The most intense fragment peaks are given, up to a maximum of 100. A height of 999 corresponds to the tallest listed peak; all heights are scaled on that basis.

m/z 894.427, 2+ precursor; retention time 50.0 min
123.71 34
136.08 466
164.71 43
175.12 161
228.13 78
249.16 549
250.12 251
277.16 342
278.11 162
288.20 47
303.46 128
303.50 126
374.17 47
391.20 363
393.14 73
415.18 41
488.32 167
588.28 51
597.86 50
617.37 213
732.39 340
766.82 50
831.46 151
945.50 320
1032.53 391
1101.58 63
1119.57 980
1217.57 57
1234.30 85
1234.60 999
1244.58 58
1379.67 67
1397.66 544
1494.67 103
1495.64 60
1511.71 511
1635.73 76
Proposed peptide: YLNYDSSNVDESLIR
Certainty: 99%
Mods: none
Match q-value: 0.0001
Protein match: Tubulin-specific chaperone E (Tbce, A1Z6J5)
Position in protein: 93-107
Protein's organism: Drosophila melanogaster
Fragment assignments: 136.08 (imm. Y), 175.12 (y1), 228.13 (int. LN), 249.16 (a2), 250.12 (int. NY-CO), 277.16 (b2), 278.11 (int. NY), 288.20 (y2), 374.17 (b3-NH3), 391.20 (b3), 488.32 (y4), 617.37 (y5), 732.39 (y6), 831.46 (y7), 945.50 (y8), 1032.53 (y9), 1119.57 (y10), 1217.57 (y11-NH3), 1234.60 (y11), 1397.66 (y12), 1494.67 (y13-NH3), 1511.71 (y13)

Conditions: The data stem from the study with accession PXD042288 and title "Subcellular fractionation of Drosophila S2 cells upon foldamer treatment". Sampled organism(s): Drosophila melanogaster. The sample: material: cultured cells; medium: Schneider's Drosophila medium; time: 48 h. Cleavage enzyme: trypsin. Peptides were fragmented with HCD and the spectra were recorded on Q Exactive HF.